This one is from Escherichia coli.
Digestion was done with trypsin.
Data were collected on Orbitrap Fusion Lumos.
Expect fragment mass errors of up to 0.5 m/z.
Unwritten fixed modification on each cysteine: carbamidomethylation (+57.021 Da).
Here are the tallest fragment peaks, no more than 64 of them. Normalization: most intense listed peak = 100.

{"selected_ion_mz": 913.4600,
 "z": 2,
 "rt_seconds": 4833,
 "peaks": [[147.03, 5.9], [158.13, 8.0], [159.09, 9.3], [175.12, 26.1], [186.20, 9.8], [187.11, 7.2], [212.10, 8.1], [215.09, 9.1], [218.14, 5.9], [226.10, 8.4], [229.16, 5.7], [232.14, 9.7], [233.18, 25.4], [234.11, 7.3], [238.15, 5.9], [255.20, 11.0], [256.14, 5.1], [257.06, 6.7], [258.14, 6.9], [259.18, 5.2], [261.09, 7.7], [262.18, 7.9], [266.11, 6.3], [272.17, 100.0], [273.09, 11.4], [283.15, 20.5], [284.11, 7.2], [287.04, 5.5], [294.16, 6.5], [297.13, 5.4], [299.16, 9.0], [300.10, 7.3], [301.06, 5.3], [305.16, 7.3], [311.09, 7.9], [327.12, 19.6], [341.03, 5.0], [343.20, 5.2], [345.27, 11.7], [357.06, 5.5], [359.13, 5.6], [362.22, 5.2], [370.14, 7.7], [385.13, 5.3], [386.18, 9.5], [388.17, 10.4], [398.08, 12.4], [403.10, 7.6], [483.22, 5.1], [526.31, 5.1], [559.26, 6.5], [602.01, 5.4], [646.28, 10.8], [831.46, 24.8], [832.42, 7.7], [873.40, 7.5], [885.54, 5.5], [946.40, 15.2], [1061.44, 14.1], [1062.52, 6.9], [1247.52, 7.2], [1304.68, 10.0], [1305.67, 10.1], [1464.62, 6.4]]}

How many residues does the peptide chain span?
A total of 17 residues.

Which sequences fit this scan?
* FLTCGSVDDGKSTLIGR	99%

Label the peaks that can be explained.
158.13: y1-NH3 | 175.12: y1 | 215.09: y2-NH3 | 232.14: y2 | 233.18: a2 | 261.09: b2 | 327.12: y3-H2O | 345.27: y3 | 362.22: b3 | 559.26: y5 | 646.28: y6 | 831.46: y8 | 832.42: y8 isotope | 946.40: y9 | 1061.44: y10 | 1062.52: y10 isotope | 1247.52: y12 | 1304.68: y13 | 1305.67: y13 isotope